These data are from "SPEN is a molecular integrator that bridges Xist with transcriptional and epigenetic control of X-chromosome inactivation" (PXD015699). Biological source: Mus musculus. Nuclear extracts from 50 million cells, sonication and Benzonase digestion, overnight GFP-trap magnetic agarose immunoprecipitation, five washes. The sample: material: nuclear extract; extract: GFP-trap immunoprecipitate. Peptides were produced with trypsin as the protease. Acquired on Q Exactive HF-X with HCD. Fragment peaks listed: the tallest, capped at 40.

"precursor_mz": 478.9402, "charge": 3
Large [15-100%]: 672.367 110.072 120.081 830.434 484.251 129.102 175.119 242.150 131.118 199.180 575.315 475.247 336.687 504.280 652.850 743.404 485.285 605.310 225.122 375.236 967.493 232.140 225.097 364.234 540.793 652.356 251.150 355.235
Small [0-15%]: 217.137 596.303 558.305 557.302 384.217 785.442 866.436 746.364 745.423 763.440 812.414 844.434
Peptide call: LQLIHSAPAESLR
Estimated confidence: confident, 99%
PTMs: none | Calculated mass: 1433.7991 Da | Explained intensity: 67% | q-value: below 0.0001 | Observed mass: 1433.799 Da
Interpreted peaks: immonium H 110.072 | y1 175.119 | int HS 225.097 | b2-NH3 225.122 | b2 242.150 | int IH 251.150 | y6++ 336.687 | b3 355.235 | int LIH 364.234 | y3 375.236 | y9-H2O++ 475.247 | y9++ 484.251 | y4 504.280 | y10++ 540.793 | y5-H2O 557.302 | y5 575.315 | y12-H2O++ 652.356 | y12-NH3++ 652.850 | y6 672.367 | y7 743.404 | b7 763.440 | y8 830.434 | y9 967.493